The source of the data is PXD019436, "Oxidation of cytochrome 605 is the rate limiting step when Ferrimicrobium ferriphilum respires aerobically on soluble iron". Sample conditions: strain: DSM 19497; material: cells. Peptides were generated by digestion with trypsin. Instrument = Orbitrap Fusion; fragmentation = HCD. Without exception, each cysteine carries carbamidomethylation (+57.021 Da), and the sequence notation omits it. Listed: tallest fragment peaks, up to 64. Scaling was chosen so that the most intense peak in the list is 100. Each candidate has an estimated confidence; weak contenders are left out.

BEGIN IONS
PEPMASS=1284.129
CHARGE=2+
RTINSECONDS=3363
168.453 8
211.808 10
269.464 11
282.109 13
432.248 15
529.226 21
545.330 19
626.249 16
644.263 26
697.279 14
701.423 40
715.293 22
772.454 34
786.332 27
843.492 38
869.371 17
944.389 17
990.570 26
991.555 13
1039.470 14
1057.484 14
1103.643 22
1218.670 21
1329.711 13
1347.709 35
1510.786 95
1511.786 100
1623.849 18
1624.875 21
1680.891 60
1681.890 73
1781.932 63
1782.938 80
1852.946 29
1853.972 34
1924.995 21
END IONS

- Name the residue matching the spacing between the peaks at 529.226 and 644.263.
  That is a gap of 115.037, so it matches asparagine (N) with deamidation (residue mass 115.027).

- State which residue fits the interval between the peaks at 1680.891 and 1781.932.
  Delta = 101.041; match: threonine (T) (residue mass 101.048).

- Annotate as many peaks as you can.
  432.248 y4; 545.330 y5 +I; 701.423 y7 +GV; 772.454 y8 +A; 843.492 y9 +A; 990.570 y10 +F; 1103.643 y11 +L; 1218.670 y12 +D; 1347.709 y13 +E; 1510.786 y14 +Y; 1623.849 y15 +I; 1680.891 y16 +G; 1781.932 y17 +T; 1852.946 y18 +A; 529.226 b6; 644.263 b7 +N[+0.9840]; 715.293 b8 +A; 786.332 b9 +A; 944.389 b11 +TG; 1057.484 b12 +I; 1329.711 y13-18; 626.249 b7-18; 697.279 b8-18; 869.371 b10-18; 1039.470 b12-18; 1511.786 y14+i; 1681.890 y16+i; 1782.938 y17+i

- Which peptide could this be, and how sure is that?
  N[+0.9840]GADGLN[+0.9840]AATGIYEDLFAAGVIDAVK (98%)

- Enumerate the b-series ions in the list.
  b6, b7, b8, b9, b11 and b12.

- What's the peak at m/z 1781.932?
  The identity of the m/z 1781.932 peak is y17: the last 17 residues (TGIYEDLFAAGVIDAVK), charge 1+.